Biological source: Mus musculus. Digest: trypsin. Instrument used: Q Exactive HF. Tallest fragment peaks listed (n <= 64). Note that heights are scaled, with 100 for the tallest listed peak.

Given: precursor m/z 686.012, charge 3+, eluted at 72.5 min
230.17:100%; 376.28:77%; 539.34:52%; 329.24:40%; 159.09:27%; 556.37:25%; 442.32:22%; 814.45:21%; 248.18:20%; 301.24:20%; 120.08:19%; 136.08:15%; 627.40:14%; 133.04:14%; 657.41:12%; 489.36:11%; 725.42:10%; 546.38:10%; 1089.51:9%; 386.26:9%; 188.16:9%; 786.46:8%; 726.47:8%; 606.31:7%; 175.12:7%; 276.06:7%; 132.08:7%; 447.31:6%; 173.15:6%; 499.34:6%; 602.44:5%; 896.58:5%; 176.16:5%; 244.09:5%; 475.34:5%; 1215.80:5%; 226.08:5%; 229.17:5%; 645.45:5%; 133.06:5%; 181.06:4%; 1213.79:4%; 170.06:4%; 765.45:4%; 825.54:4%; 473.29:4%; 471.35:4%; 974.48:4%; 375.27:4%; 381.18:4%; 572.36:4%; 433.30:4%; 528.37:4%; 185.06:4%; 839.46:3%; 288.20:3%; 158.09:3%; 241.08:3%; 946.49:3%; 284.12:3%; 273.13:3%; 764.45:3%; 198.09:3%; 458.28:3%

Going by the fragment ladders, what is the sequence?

Precursor m/z 686.012, charge 3+, neutral mass 2055.014 Da.

Start at 19.018 (water plus a proton) and follow the y series from the C-terminus:
y1 376.28: +357.26 = K(+229.16)
y2 539.34: +163.06 = Y
y3 725.42: +186.08 = W
y4 839.46: +114.04 = N
From the final y ion to the whole peptide (MH+): 1216.56 = a stretch that the mass alone does not identify

b series, N-terminal end first, starting from the mass of a proton (1.007):
b1 329.24: +328.23 = V with the terminal +229.16
b2 442.32: +113.08 = L/I
b3 556.37: +114.05 = N
b5 814.45: +258.08 = maybe E + E
b6 974.48: +160.03 = C(+57.02)
b7 1089.51: +115.03 = D

Joining the ladders at b 1089.51 and y 839.46: 128.06 = Q

These steps get as far as (+229.16)-VLN[258.08 Da]C(+57.02)DQNWYK(+229.16), leaving the gaps open. Each L may be isoleucine.

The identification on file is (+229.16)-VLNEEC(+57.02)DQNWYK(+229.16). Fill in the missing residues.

EE accounts for the 258.08 gap (calc. 258.085).
Calculated mass 2055.014 Da; observed 2055.014 Da.

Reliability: 99%
Identified fragments: 133.04: immonium C(cam) | 136.08: immonium Y | 159.09: immonium W | 226.08: internal-NE-H2O | 230.17: tag ion | 244.09: internal-NE | 276.06: internal-C(+57.02)D | 301.24: a1 | 329.24: b1 | 376.28: y1 | 442.32: b2 | 528.37: a3 | 539.34: y2 | 556.37: b3 | 725.42: y3 | 786.46: a5 | 814.45: b5 | 839.46: y4 | 946.49: a6 | 974.48: b6 | 1089.51: b7